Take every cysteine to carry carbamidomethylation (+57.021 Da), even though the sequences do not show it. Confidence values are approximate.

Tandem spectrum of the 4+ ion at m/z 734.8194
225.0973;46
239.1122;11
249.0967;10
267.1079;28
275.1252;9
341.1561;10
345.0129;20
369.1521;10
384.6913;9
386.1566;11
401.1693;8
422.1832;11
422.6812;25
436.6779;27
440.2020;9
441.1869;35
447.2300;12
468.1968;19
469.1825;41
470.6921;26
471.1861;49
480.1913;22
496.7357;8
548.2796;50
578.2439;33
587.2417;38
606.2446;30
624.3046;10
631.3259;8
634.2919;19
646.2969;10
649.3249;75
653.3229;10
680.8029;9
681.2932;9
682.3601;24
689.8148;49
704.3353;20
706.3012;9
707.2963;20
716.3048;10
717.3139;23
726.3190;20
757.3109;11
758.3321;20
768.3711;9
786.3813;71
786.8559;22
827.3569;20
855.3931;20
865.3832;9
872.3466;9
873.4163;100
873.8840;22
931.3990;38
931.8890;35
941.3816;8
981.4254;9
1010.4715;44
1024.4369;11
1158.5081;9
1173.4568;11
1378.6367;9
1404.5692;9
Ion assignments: {"447.2300": "y4", "548.2796": "y5 +T", "649.3249": "y6 +T", "786.3813": "y7 +H", "873.4163": "y8 +S", "1010.4715": "y9 +H", "646.2969": "y12(2+) +GSH", "1378.6367": "y13 +S", "689.8148": "y13(2+)", "758.3321": "y14(2+) +H", "786.8559": "y15(2+) +G", "873.8840": "y17(2+) +SS", "931.3990": "y18(2+) +D", "1024.4369": "y20(2+) +SV", "631.3259": "y6-18", "768.3711": "y7-18", "384.6913": "y7-18(2+)", "855.3931": "y8-18", "496.7357": "y9-18(2+)", "680.8029": "y13-18(2+)", "681.2932": "y13-17(2+)", "865.3832": "y17-17(2+)", "468.1968": "b4-18", "469.1825": "b4-17", "606.2446": "b5-17", "872.3466": "b7-17", "436.6779": "b7-17(2+)", "480.1913": "b8-17(2+)", "1173.4568": "b10-17", "587.2417": "b10-17(2+)", "1404.5692": "b13-17", "225.0973": "int. HS", "239.1122": "int. HT", "249.0967": "int. HE-18", "267.1079": "int. HE", "275.1252": "int. HH", "369.1521": "int. SSGH"}
Candidates, best first:
- QGYHHEHSVDSSGHSGSHHSHTTSQGR (high)
Modifications: none; Explained intensity: 65%; Cleavages seen: 13 of 26; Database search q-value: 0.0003; From protein: Filaggrin (FLG, P20930); Species: Homo sapiens; Measured neutral mass: 2935.248 Da

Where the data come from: organism=Homo sapiens. Protein digestion was performed with trypsin. Tandem mass spectra were obtained on LTQ Orbitrap Velos.